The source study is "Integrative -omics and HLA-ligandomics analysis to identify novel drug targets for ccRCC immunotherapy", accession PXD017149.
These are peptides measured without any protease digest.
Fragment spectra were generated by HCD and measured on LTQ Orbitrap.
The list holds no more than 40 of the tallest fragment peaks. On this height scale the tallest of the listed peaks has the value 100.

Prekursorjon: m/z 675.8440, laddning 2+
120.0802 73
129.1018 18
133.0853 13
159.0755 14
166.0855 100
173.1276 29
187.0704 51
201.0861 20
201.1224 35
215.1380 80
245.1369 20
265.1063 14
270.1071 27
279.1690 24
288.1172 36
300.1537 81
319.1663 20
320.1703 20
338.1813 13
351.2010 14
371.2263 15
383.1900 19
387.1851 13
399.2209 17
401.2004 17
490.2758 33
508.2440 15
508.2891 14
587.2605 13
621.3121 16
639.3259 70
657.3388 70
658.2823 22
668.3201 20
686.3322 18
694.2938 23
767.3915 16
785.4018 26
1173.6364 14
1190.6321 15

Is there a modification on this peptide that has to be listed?
Modifications to report: none.

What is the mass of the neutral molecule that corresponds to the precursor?
The calculation (m/z − 1.00728) × 2 returns 1349.673 Da.

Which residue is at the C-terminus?
Residue: phenylalanine (F).

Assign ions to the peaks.
166.0855 is y_1 +F, 279.1690 is y_2 +L, 187.0704 is b_2 +GE, 300.1537 is b_3 +L, 399.2209 is b_4 +V, 686.3322 is b_7 +TEG, 785.4018 is b_8 +V, 668.3201 is b_7-H2O, 767.3915 is b_8-H2O, 159.0755 is a_2, 371.2263 is a_4, 270.1071 is int. TEG-H2O, 288.1172 is int. TEG, 387.1851 is int. VTEG, 401.2004 is int. AESL, 120.0802 is Imm-F

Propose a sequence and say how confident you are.
1. GELVTEGVAESLF: 0.99